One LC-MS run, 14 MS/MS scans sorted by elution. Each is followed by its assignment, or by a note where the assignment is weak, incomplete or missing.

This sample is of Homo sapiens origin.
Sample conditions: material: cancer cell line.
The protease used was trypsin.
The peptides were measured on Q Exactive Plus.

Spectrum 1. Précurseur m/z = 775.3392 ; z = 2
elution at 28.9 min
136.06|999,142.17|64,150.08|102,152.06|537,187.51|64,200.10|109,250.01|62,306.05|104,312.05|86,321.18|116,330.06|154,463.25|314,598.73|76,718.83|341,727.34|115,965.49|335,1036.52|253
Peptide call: TS[Phospho]TGSASSSAAVAASSK
Confidence: 0.35
Competing matches: TST[Phospho]GSASSSAAVAASSK, 0.20; T[Phospho]STGSASSSAAVAASSK, 0.15; TSTGS[Phospho]ASSSAAVAASSK, 0.15
Matched peaks under the best match: 321.18 -> y_3+, 463.25 -> y_5+, 965.49 -> y_11+, 1036.52 -> y_12+

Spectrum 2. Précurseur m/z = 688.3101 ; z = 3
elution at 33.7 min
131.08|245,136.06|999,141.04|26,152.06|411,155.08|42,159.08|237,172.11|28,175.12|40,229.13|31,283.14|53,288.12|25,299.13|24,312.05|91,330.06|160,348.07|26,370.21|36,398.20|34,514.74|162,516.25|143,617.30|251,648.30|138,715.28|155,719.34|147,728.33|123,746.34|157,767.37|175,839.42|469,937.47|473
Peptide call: SAEPRPELGPGQETGTNS[Phospho]R
Confidence: 0.50
Competing matches: SAEPRPELGPGQETGT[Phospho]NSR, 0.35
Matched peaks under the best match: 131.08 -> a_2+, 155.08 -> int. GP, 159.08 -> b_2+, 175.12 -> y_1+, 283.14 -> int. PGQ, 288.12 -> b_3+, 514.74 -> y_10-H3PO4++, 516.25 -> y_5-H3PO4+, 617.30 -> y_6-H3PO4+, 715.28 -> y_6+, 746.34 -> y_7-H3PO4+, 767.37 -> b_7+, 839.42 -> y_16-H3PO4++, 937.47 -> b_9+

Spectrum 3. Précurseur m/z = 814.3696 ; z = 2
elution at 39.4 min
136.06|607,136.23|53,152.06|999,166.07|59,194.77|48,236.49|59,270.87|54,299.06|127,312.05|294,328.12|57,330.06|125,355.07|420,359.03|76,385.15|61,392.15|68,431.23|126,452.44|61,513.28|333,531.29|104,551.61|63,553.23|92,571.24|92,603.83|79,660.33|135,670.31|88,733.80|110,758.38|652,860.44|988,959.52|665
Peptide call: S[Phospho]GSNGSVVSLEQQQK
Confidence: 0.40
Competing matches: SGS[Phospho]NGSVVSLEQQQK, 0.30; SGSNGS[Phospho]VVSLEQQQK, 0.20
Matched peaks under the best match: 328.12 -> b_4-H3PO4+, 385.15 -> b_5-H3PO4+, 513.28 -> y_4-H2O+, 531.29 -> y_4+, 571.24 -> b_7-H3PO4+, 660.33 -> y_5+, 670.31 -> b_8-H3PO4+, 860.44 -> y_7+, 959.52 -> y_8+

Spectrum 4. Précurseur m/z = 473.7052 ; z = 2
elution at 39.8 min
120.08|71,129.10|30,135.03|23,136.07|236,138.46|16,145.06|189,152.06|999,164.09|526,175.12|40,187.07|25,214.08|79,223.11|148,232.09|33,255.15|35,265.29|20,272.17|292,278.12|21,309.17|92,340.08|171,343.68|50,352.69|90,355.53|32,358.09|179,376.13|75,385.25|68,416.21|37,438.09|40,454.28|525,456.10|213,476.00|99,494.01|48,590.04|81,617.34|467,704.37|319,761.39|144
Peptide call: SGSYS[Phospho]LPR
Confidence: 0.99
Matched peaks: 145.06 -> b_2+, 175.12 -> y_1+, 214.08 -> b_3-H2O+, 232.09 -> b_3+, 255.15 -> y_2-NH3+, 272.17 -> y_2+, 309.17 -> y_5-H3PO4++, 352.69 -> y_6-H3PO4++, 385.25 -> y_3+, 454.28 -> y_4-H3PO4+, 617.34 -> y_5-H3PO4+, 704.37 -> y_6-H3PO4+, 761.39 -> y_7-H3PO4+

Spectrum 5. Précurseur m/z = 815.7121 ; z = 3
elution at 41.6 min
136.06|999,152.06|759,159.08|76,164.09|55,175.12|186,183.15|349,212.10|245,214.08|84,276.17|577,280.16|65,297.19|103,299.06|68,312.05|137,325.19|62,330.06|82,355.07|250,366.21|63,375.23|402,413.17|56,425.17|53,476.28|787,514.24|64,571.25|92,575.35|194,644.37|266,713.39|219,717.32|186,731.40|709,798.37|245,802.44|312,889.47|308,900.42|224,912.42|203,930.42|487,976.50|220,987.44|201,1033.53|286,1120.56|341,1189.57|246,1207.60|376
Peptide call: ASASGSGAQVGGPISSGSSASS[Phospho]VTVTR
Confidence: 0.95
Matched peaks: 159.08 -> b_2+, 175.12 -> y_1+, 212.10 -> b_3-H2O+, 276.17 -> y_2+, 325.19 -> int. GGPI, 366.21 -> y_7-H3PO4++, 375.23 -> y_3+, 476.28 -> y_4+, 571.25 -> b_8-H2O+, 575.35 -> y_5+, 644.37 -> y_6-H3PO4+, 717.32 -> b_9+, 731.40 -> y_7-H3PO4+, 798.37 -> b_10-H2O+, 802.44 -> y_8-H3PO4+, 889.47 -> y_9-H3PO4+, 900.42 -> y_8+, 912.42 -> b_12-H2O+, 930.42 -> b_12+, 976.50 -> y_10-H3PO4+, 987.44 -> y_9+, 1033.53 -> y_11-H3PO4+, 1120.56 -> y_12-H3PO4+, 1207.60 -> y_13-H3PO4+

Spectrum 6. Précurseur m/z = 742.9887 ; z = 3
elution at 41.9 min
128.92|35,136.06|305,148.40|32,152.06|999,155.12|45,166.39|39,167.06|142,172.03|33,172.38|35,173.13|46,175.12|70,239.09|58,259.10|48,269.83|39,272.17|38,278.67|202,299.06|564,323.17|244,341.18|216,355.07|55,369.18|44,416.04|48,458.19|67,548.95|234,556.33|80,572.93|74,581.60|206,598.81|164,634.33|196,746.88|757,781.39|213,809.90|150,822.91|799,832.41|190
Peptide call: [Gln->pyro-Glu]-QGSITS[Phospho]PQANEQSVT[Phospho]PQRR
Confidence: 0.35
Competing matches: [Gln->pyro-Glu]-QGS[Phospho]ITSPQANEQSVT[Phospho]PQRR, 0.25; [Gln->pyro-Glu]-QGSITS[Phospho]PQANEQS[Phospho]VTPQRR, 0.15; [Gln->pyro-Glu]-QGSIT[Phospho]SPQANEQSVT[Phospho]PQRR, 0.10; something unlisted, 0.15
Matched peaks under the best match: 175.12 -> y_1+, 278.67 -> y_4++, 341.18 -> a_4+, 369.18 -> b_4+, 556.33 -> y_4+, 598.81 -> y_10-H3PO4++, 634.33 -> y_11-H3PO4++, 746.88 -> y_13-H3PO4++

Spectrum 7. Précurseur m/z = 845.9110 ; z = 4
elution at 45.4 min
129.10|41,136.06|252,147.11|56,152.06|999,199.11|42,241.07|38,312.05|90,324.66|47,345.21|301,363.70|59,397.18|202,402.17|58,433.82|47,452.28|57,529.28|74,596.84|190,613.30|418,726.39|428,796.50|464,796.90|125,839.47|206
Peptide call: RGAAAADLLSSS[Phospho]PESQHGGTQSPGGGQPLLQPTK
Confidence: 0.25
Competing matches: RGAAAADLLSSSPESQHGGTQS[Phospho]PGGGQPLLQPTK, 0.20; something unlisted, 0.55
Matched peaks under the best match: 129.10 -> y_1-H2O+, 147.11 -> y_1+, 199.11 -> int. PT, 345.21 -> y_3+, 363.70 -> b_8++, 397.18 -> int. PGGGQ, 452.28 -> int. QPLL, 596.84 -> y_12++, 613.30 -> b_7+, 726.39 -> b_8+, 839.47 -> b_9+

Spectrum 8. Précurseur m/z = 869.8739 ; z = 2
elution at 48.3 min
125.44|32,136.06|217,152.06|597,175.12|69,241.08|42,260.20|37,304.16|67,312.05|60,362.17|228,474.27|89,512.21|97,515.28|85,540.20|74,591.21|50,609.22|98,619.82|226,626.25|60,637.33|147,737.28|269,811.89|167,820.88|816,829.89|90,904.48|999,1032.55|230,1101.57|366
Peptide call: [Acetyl]-SESGHS[Phospho]QPGLYGIER
Confidence: 0.99
Matched peaks: 175.12 -> y_1+, 241.08 -> b_2-H2O+, 304.16 -> y_2+, 474.27 -> y_4+, 512.21 -> a_5+, 540.20 -> b_5+, 609.22 -> b_6-H3PO4+, 619.82 -> y_11-H3PO4++, 637.33 -> y_5+, 737.28 -> b_7-H3PO4+, 820.88 -> precursor-H3PO4++, 904.48 -> y_8+, 1032.55 -> y_9+, 1101.57 -> y_10-H3PO4+

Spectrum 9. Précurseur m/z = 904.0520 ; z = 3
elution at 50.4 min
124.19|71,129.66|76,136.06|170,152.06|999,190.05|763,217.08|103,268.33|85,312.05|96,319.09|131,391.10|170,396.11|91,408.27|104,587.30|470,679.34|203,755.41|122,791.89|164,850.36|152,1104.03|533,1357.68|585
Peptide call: [Acetyl]-M[Oxidation]ESPGESGAGS[Phospho]PGAPSPSSFTTGHLAR
Confidence: 0.70
Competing matches: [Acetyl]-M[Oxidation]ESPGES[Phospho]GAGSPGAPSPSSFTTGHLAR, 0.15; [Acetyl]-M[Oxidation]ES[Phospho]PGESGAGSPGAPSPSSFTTGHLAR, 0.05
Matched peaks under the best match: 190.05 -> b_1+, 217.08 -> int. ES, 319.09 -> b_2+, 587.30 -> y_11++, 679.34 -> y_13++, 755.41 -> y_7+, 791.89 -> y_16++, 1104.03 -> y_24-H3PO4++, 1357.68 -> y_13+

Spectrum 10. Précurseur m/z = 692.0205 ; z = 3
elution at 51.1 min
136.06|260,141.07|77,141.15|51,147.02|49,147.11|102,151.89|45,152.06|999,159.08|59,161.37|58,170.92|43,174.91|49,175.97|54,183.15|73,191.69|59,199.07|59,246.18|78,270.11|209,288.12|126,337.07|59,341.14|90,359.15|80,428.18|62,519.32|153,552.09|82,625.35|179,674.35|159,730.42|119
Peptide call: ASEAASPLPDS[Phospho]PGDKLVIVK
Confidence: 0.90
Matched peaks: 141.07 -> b_2-H2O+, 147.11 -> y_1+, 159.08 -> b_2+, 246.18 -> y_2+, 270.11 -> b_3-H2O+, 288.12 -> b_3+, 341.14 -> b_4-H2O+, 359.15 -> b_4+, 519.32 -> y_10-H3PO4++, 625.35 -> y_12-H3PO4++, 674.35 -> y_12++, 730.42 -> y_14-H3PO4++

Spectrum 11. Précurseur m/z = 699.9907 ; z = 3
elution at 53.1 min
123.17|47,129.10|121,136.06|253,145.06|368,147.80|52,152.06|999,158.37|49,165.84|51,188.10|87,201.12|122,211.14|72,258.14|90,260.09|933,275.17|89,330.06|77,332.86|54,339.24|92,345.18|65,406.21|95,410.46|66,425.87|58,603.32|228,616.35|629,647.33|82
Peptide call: SGDLGDMEPLKGTT[Phospho]PLMQK
Confidence: 0.60
Competing matches: SGDLGDMEPLKGT[Phospho]TPLMQK, 0.30
Matched peaks under the best match: 129.10 -> y_1-H2O+, 145.06 -> b_2+, 211.14 -> int. PL, 258.14 -> y_2-NH3+, 260.09 -> b_3+, 275.17 -> y_2+, 339.24 -> int. PLK, 406.21 -> y_3+, 616.35 -> y_5+, 647.33 -> y_11++

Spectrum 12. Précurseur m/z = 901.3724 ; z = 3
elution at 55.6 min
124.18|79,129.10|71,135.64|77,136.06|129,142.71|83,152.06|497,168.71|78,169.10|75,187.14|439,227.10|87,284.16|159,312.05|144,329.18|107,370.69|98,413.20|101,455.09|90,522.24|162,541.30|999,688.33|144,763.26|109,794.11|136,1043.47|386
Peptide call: TLS[Phospho]VAAAFNEDEDSEPEEM[Oxidation]PPEAK
Confidence: 0.30
Competing matches: T[Phospho]LSVAAAFNEDEDSEPEEM[Oxidation]PPEAK, 0.15; TLSVAAAFNEDEDS[Phospho]EPEEM[Oxidation]PPEAK, 0.10; something unlisted, 0.45
Matched peaks under the best match: 129.10 -> y_1-H2O+, 187.14 -> a_2+, 227.10 -> int. EP, 284.16 -> b_3-H3PO4+, 329.18 -> y_3-H2O+, 522.24 -> y_9++, 541.30 -> y_5+, 688.33 -> y_6+, 1043.47 -> y_9+

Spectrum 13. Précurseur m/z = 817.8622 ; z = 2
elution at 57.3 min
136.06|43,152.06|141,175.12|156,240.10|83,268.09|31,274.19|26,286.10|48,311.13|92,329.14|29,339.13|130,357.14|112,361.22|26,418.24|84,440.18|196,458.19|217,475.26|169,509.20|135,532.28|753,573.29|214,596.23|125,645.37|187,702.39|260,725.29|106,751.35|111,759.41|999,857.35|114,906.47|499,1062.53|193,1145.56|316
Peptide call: QSSATSS[Phospho]FGGLGGGSVR
Confidence: 0.55
Competing matches: QSSATS[Phospho]SFGGLGGGSVR, 0.40
Matched peaks under the best match: 175.12 -> y_1+, 274.19 -> y_2+, 286.10 -> b_3-NH3+, 357.14 -> b_4-NH3+, 361.22 -> y_3+, 418.24 -> y_4+, 458.19 -> b_5-NH3+, 475.26 -> y_5+, 532.28 -> y_6+, 645.37 -> y_7+, 702.39 -> y_8+, 759.41 -> y_9+, 906.47 -> y_10+, 1062.53 -> y_12-H3PO4+

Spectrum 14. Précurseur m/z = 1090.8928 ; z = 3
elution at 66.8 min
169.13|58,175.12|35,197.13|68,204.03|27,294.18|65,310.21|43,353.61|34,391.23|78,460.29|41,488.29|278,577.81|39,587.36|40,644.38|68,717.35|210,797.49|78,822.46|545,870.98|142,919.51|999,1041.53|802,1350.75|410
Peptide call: VSTETSSPLS[Phospho]PPAVPPPPVPVLPGAVPSQTER
Confidence: 0.35
Competing matches: VSTETSS[Phospho]PLSPPAVPPPPVPVLPGAVPSQTER, 0.30; VS[Phospho]TETSSPLSPPAVPPPPVPVLPGAVPSQTER, 0.10; VSTETS[Phospho]SPLSPPAVPPPPVPVLPGAVPSQTER, 0.05; something unlisted, 0.20
Matched peaks under the best match: 169.13 -> int. VP-CO, 175.12 -> y_1+, 197.13 -> int. VP, 294.18 -> int. VPP, 310.21 -> int. PVL, 391.23 -> int. VPPP, 488.29 -> int. PPPPV, 577.81 -> y_11++, 717.35 -> y_6+, 822.46 -> y_16++, 870.98 -> y_17++, 919.51 -> y_18++, 1041.53 -> y_10+, 1350.75 -> y_13+